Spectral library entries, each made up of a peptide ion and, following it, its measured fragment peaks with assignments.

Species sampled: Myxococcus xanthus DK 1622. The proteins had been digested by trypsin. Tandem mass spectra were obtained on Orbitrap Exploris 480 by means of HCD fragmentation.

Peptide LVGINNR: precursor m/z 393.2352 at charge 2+
* '258.161': 4
* '259.143': 1
* '260.154': 3
* '269.128': 2
* '270.184': 2 "b3"
* '272.134': 1 "y2-NH3"
* '285.162': 3
* '288.148': 7
* '289.157': 2
* '306.703': 3
* '325.842': 1
* '330.129': 2
* '335.686': 1
* '336.691': 2 "y6^2+"
* '341.685': 1
* '351.177': 2
* '356.191': 1
* '359.223': 11
* '361.164': 1
* '367.235': 1
* '369.152': 1
* '369.202': 2
* '371.204': 1
* '373.220': 6
* '381.195': 1
* '385.692': 2
* '386.178': 2 "y3-NH3"
* '387.217': 17
* '387.539': 2
* '403.205': 8 "y3"
* '406.209': 3
* '406.545': 2
* '410.724': 1
* '419.730': 9
* '432.258': 7
* '440.233': 3
* '472.311': 3
* '479.256': 3
* '484.254': 2
* '488.261': 3
* '500.302': 4
* '502.262': 8
* '516.288': 4 "y4"
* '531.778': 1
* '538.278': 2
* '547.282': 2
* '556.285': 4 "y5-NH3"
* '558.304': 2
* '569.316': 3
* '573.311': 100 "y5"
* '580.299': 2
* '601.330': 7
* '608.814': 3
* '613.805': 1
* '614.345': 5
* '640.360': 4
* '653.345': 3
* '655.353': 1 "y6-NH3"
* '656.334': 1
* '670.362': 3
* '672.378': 16 "y6"
* '682.364': 1
* '741.403': 3
* '752.415': 2
Estimated confidence: 0.99

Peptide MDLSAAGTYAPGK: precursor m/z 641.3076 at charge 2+
* '258.109': 10
* '288.117': 6
* '298.141': 7 "int(DLS-H2O)"
* '301.187': 100 "y3"
* '316.151': 6 "int(DLS)"
* '330.173': 8
* '349.203': 5
* '360.159': 18 "b3"
* '369.178': 7
* '372.225': 23 "y4"
* '387.133': 9
* '401.198': 5
* '429.180': 8 "b4-H2O"
* '429.244': 8
* '438.209': 16
* '447.186': 7 "b4"
* '456.204': 7
* '458.240': 6
* '466.204': 21
* '476.782': 24
* '504.278': 12
* '512.302': 9
* '517.243': 5
* '532.824': 9
* '535.290': 9 "y5"
* '537.276': 8
* '565.273': 22
* '572.313': 5
* '604.277': 8
* '605.338': 9
* '617.365': 17
* '631.857': 7
* '632.341': 8
* '632.817': 6
* '635.299': 6
* '636.333': 9 "y6"
* '656.334': 5
* '659.348': 9
* '664.345': 9
* '687.343': 8
* '693.356': 41 "y7"
* '716.432': 50
* '752.422': 9
* '764.396': 43 "y8"
* '777.428': 5
* '806.415': 5
* '815.501': 39
* '817.952': 8
* '819.390': 10
* '835.432': 36 "y9"
* '863.414': 6
* '876.435': 6
* '880.515': 10
* '922.464': 53 "y10"
* '934.492': 7
* '951.557': 9
* '952.558': 22
* '1005.512': 8
* '1035.538': 13 "y11"
* '1047.581': 5
* '1106.563': 11
* '1150.568': 12 "y12"
* '1151.591': 5
* '1177.585': 6
Estimated confidence: 0.99

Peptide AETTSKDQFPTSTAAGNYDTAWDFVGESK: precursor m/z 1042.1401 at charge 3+
* '250.118': 8
* '268.130': 9
* '351.166': 14
* '363.186': 7 "y3"
* '369.177': 10
* '385.172': 11 "b4-H2O"
* '420.210': 77 "y4"
* '440.212': 8
* '458.227': 6 "int(PTSTA)"
* '472.205': 7 "b5-H2O"
* '519.275': 27 "y5"
* '529.264': 11 "int(PTSTAA)"
* '575.285': 8
* '595.281': 5 "b11-NH3^2+"
* '603.788': 12 "b11^2+"
* '606.295': 8
* '629.292': 5
* '638.306': 7 "b12-H2O^2+"
* '666.347': 32 "y6"
* '670.810': 7
* '679.817': 25
* '688.819': 20 "b13-H2O^2+"
* '700.327': 9
* '706.328': 6
* '707.331': 10
* '715.336': 11 "b7-H2O"
* '715.830': 12
* '724.340': 19 "b14-H2O^2+"
* '733.342': 16 "b7"
* '781.373': 48 "y7"
* '808.384': 15
* '861.396': 22 "b8"
* '935.924': 15 "b18^2+"
* '967.454': 61 "y8"
* '978.414': 10
* '980.465': 11 "a9"
* '990.455': 13 "b9-H2O"
* '991.446': 10 "b9-NH3"
* '1008.464': 100 "b9"
* '1036.474': 9 "p-NH3^3+"
* '1038.490': 35 "y9"
* '1050.468': 7 "y20-NH3^2+"
* '1058.983': 20 "y20^2+"
* '1079.494': 9 "b21^2+"
* '1132.506': 7 "y21^2+"
* '1139.541': 37 "y10"
* '1206.563': 14 "b11"
* '1236.547': 7 "y11-H2O"
* '1254.564': 72 "y11"
* '1293.597': 9 "b12"
* '1394.633': 10 "b13"
* '1417.629': 41 "y12"
* '1465.677': 14 "b14"
* '1531.667': 22 "y13"
* '1536.713': 14 "b15"
* '1571.674': 14 "y14-NH3"
* '1588.696': 72 "y14"
* '1593.745': 6 "b16"
* '1642.702': 9 "y15-NH3"
* '1643.673': 6
* '1659.736': 44 "y15"
* '1661.703': 12
* '1730.779': 13 "y16"
* '1731.748': 10
Estimated confidence: 0.99